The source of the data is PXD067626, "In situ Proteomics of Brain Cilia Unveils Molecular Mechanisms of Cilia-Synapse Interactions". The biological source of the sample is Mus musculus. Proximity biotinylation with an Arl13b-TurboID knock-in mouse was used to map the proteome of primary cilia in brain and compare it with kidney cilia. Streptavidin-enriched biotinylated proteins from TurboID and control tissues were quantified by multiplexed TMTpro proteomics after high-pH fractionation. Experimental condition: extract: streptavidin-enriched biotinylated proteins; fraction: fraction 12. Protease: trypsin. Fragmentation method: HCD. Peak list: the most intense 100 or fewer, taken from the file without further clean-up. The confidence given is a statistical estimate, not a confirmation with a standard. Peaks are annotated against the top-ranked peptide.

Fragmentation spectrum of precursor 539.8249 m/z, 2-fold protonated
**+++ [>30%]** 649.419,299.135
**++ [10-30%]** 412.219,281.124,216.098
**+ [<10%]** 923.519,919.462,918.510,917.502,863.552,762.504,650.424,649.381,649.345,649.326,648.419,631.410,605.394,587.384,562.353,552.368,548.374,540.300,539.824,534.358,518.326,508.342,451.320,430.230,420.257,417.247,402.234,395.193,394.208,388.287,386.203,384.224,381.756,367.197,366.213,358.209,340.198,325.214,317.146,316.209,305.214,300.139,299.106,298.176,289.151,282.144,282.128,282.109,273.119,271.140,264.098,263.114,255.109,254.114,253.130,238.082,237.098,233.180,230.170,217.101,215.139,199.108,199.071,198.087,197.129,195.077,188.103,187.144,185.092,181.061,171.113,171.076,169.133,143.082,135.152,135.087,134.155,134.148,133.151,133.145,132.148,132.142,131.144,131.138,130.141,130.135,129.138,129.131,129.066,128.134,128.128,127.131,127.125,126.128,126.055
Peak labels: 451.320 is y1; 552.368 is y2; 649.419 is y3; 762.504 is y4; 381.756 is y4^2+; 863.552 is y5; 216.098 is b2; 317.146 is b3; 430.230 is b4; 534.358 is y2-18; 631.410 is y3-18; 198.087 is b2-18; 199.071 is b2-17; 299.135 is b3-18; 412.219 is b4-18; 188.103 is a2; 289.151 is a3; 402.234 is a4; 539.824 is precursor^2+; 171.113 is int(PT-28); 187.144 is int(TI-28); 197.129 is int(TI-18); 199.108 is int(PT); 215.139 is int(TI); 305.214 is tag ion; 126.128 is reporter ion; 127.125 is reporter ion; 127.131 is reporter ion; 128.128 is reporter ion; 128.134 is reporter ion; 129.131 is reporter ion; 129.138 is reporter ion; 130.135 is reporter ion; 130.141 is reporter ion; 131.138 is reporter ion; 131.144 is reporter ion; 132.142 is reporter ion; 132.148 is reporter ion; 133.145 is reporter ion; 133.151 is reporter ion; 134.148 is reporter ion; 134.155 is reporter ion; 135.152 is reporter ion; 217.101 is b2 isotope; 300.139 is b3-18 isotope; 650.424 is y3 isotope
Best hit: NTTIPTK[+304.2071]
Reliability: confident, 99%
PTMs: a TMTpro tag on K7
Molecular formula: C41[13C]7H84N10[15N]2O15
Calculated monoisotopic mass: 1077.6355 Da
Mass error: -0.2 ppm
Bond coverage: 5 of 6
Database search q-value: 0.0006
Observed mass: 1077.635 Da
Order not fixed by the main ion series: N1-T2